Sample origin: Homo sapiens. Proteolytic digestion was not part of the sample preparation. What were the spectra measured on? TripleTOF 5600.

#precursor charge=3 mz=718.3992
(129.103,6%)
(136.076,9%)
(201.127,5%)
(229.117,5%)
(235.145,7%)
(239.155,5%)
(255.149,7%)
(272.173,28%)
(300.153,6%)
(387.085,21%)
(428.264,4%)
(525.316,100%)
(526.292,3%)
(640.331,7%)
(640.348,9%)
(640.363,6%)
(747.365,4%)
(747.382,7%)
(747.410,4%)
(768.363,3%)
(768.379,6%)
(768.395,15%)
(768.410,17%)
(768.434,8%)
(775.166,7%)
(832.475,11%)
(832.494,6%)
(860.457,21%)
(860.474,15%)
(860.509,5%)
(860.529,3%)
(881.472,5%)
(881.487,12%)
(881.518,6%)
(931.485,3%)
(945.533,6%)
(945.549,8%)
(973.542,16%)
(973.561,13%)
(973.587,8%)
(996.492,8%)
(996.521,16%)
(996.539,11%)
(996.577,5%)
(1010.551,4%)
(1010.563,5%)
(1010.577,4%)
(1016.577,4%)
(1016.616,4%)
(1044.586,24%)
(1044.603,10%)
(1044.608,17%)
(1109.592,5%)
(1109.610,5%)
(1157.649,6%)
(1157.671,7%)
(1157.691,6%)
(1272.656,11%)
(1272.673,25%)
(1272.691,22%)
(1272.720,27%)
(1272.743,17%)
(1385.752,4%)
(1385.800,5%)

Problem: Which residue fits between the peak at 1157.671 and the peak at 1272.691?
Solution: Subtraction gives 115.020, which matches the residue mass of aspartate (D) (115.027).

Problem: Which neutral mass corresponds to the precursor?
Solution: 2152.176 Da; that is (m/z − 1.00728) times 3.

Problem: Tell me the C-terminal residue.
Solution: That is arginine (R).

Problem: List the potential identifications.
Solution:
- YVGAREAILALDIQDPGVPR 99%

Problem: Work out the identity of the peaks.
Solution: y(5) at 525.316 | y(2) at 272.173 | b(10) at 1044.586 | b(12) at 1272.691 | b(8) at 860.457 | y(9) at 996.521 | b(9) at 973.542 | y(7) at 768.395 | y(8) at 881.487 | a(8) at 832.475 | y(6) at 640.348 | immonium Y at 136.076 | a(9) at 945.549 | b(11) at 1157.671 | y(2)-NH3 at 255.149 | b(7) at 747.382 | a(2) at 235.145 | internal-LD at 229.117 | b(13) at 1385.800 | y(10) at 1109.592 | y(4) at 428.264